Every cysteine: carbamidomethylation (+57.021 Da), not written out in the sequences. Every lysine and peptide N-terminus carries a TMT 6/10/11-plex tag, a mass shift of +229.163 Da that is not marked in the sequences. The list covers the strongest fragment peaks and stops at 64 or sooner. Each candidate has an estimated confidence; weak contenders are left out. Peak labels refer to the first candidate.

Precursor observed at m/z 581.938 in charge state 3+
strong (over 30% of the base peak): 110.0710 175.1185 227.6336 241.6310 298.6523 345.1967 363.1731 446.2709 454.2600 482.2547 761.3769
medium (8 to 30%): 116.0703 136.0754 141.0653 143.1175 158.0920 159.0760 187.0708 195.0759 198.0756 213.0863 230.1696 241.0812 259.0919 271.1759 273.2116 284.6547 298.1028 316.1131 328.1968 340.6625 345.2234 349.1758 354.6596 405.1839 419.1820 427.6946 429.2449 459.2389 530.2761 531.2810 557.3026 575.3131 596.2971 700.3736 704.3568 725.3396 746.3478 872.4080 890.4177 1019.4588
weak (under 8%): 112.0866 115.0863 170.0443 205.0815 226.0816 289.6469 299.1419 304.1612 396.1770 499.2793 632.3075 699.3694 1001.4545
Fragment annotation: 175.1185 = y1 +R | 345.2234 = y3 +GL | 446.2709 = y4 +T | 575.3131 = y5 +E | 704.3568 = y6 +E | 761.3769 = y7 +G | 890.4177 = y8 +E | 1019.4588 = y9 +E | 345.1967 = b1 +D | 482.2547 = b2 +H | 241.6310 = b2²⁺ | 596.2971 = b3 +N | 298.6523 = b3²⁺ | 725.3396 = b4 +E | 363.1731 = b4²⁺ | 427.6946 = b5²⁺ +E | 158.0920 = y1-NH3 | 271.1759 = y2-NH3 | 328.1968 = y3-NH3 | 429.2449 = y4-NH3 | 557.3026 = y5-H2O | 872.4080 = y8-H2O | 1001.4545 = y9-H2O | 289.6469 = b3-H2O²⁺ | 354.6596 = b4-NH3²⁺ | 419.1820 = b5-NH3²⁺ | 454.2600 = a2 | 141.0653 = int(TG-H2O) | 159.0760 = int(TG) | 187.0708 = int(EG) | 241.0812 = int(EE-H2O) | 259.0919 = int(EE) | 298.1028 = int(EEG-H2O) | 316.1131 = int(EEG) | 110.0710 = immonium H | 112.0866 = immonium R-NH3 | 230.1696 = cleaved tag
Candidate: DHNEEEGEETGLR
Match probability: 0.99
Not ruled out: none
Mods: only the fixed ones; Monoisotopic mass: 1742.7910 Da; Matched intensity: 73%; Bonds covered: 11 of 12; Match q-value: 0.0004; Protein: Leucine-rich repeat flightless-interacting protein 1 (LRRFIP1, Q32MZ4); Organism: Homo sapiens; Neutral mass: 1742.792 Da; Residues the ladder does not order: G11-L12

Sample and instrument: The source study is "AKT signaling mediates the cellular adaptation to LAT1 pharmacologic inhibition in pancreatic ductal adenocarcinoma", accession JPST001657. The sample material stems from Homo sapiens. Experimental condition: strain: MIA PaCa-2; material: cells. The proteins had been digested by trypsin. Instrument of acquisition: Q Exactive.